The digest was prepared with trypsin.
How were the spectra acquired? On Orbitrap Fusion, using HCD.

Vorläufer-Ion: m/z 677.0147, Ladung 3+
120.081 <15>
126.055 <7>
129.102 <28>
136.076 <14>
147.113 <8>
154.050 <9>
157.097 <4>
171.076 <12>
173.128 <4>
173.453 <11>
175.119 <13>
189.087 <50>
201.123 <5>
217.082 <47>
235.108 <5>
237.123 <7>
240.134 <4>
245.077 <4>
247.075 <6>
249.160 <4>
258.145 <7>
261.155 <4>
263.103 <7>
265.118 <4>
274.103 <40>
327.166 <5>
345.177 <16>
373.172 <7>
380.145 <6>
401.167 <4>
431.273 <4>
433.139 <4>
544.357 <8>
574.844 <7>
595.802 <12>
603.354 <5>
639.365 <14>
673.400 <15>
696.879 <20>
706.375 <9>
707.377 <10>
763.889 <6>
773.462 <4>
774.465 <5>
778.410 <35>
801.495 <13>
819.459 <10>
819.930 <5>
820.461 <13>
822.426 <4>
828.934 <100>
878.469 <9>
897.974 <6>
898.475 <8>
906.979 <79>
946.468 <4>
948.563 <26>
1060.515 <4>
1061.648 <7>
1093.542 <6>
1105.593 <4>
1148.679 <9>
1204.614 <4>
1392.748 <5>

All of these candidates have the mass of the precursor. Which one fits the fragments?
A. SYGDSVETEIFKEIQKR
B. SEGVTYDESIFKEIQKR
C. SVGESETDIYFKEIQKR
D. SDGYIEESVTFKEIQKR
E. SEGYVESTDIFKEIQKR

SEGVTYDESIFKEIQKR (B).

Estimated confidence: secure, 99%
Explained peaks: 828.93 (y13(2+)) | 906.98 (y15(2+)) | 189.09 (a2) | 217.08 (b2) | 274.10 (b3) | 778.41 (y12(2+)) | 129.10 (int. GV-CO) | 948.56 (y7) | 696.88 (y11(2+)) | 345.18 (a4) | 120.08 (F immonium) | 673.40 (y5) | 136.08 (Y immonium) | 639.37 (y10(2+)) | 801.50 (y6) | 175.12 (y1) | 878.47 (y14(2+)) | 1148.68 (y9) | 544.36 (y4) | 898.48 (y15-H2O(2+) M+1) | 258.15 (int. KE) | 237.12 (int. TY-CO) | 373.17 (b4) | 1061.65 (y8) | 574.84 (y9(2+)) | 380.15 (int. TYD) | 897.97 (y15-H2O(2+)) | 1392.75 (y11) | 201.12 (int. VT) | 819.93 (y13-H2O(2+)) | 173.13 (int. VT-CO) | 157.10 (int. GV) | 240.13 (int. KE-H2O) | 245.08 (int. DE) | 431.27 (y3) | 265.12 (int. TY)